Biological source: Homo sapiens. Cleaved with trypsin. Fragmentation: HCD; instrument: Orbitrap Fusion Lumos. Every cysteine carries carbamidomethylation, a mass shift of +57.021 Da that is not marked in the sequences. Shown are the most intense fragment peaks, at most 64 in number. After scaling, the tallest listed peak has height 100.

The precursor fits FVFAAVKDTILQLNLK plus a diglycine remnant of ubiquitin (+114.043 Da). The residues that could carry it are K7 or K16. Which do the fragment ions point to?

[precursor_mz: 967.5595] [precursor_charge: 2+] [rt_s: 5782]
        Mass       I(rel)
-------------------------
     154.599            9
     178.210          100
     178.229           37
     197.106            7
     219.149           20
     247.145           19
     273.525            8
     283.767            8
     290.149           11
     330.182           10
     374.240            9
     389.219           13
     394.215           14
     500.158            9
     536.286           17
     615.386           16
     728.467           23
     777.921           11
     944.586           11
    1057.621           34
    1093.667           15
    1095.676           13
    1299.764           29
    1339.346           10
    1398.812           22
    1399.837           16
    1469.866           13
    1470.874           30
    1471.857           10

Putting the modification on K7 matches y5 at 615.386, y6 at 728.467 and y9 at 1057.621; putting it on K16 does not. site: K7 | peptide: FVFAAVK[GG]DTILQLNLK.

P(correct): 0.99
Ion assignments:
* 219.149 = a2
* 247.145 = b2
* 290.149 = int(FAA)
* 374.240 = y3
* 389.219 = int(VFAA)
* 394.215 = b3
* 536.286 = b5
* 615.386 = y5
* 728.467 = y6
* 1057.621 = y9
* 1299.764 = y10
* 1398.812 = y11
* 1469.866 = y12